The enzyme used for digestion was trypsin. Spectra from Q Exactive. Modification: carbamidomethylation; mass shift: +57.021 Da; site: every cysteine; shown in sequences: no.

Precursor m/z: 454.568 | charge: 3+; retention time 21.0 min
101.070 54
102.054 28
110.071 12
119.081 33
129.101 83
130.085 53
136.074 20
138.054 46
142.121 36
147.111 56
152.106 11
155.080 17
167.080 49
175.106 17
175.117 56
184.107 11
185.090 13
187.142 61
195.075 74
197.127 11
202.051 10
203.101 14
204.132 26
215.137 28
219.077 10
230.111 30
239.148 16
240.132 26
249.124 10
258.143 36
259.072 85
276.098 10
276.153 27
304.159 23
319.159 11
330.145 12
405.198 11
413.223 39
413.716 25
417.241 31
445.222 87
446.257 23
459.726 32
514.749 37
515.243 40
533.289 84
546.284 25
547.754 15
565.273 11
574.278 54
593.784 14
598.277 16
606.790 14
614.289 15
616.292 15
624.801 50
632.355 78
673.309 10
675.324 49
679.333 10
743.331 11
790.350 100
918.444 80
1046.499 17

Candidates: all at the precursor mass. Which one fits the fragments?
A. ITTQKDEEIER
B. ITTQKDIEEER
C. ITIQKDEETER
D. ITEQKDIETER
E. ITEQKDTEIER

A
b and y ions matched: 12 for A, 10 for B, 5 for C, 5 for D and 7 for E.

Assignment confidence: confident, 99%
Explained peaks:
mz,ion
790.350,y6
918.444,y7
187.142,a2
175.117,y1
101.070,Imm-Q
574.278,y9^2
624.801,y10^2
675.324,y5
515.243,y8-NH3^2
514.749,y8-H2O^2
459.726,y7^2
417.241,y3
102.054,Imm-E
215.137,b2
546.284,y4
304.159,y2
1046.499,y8
616.292,y10-NH3^2
565.273,y9-H2O^2
197.127,b2-H2O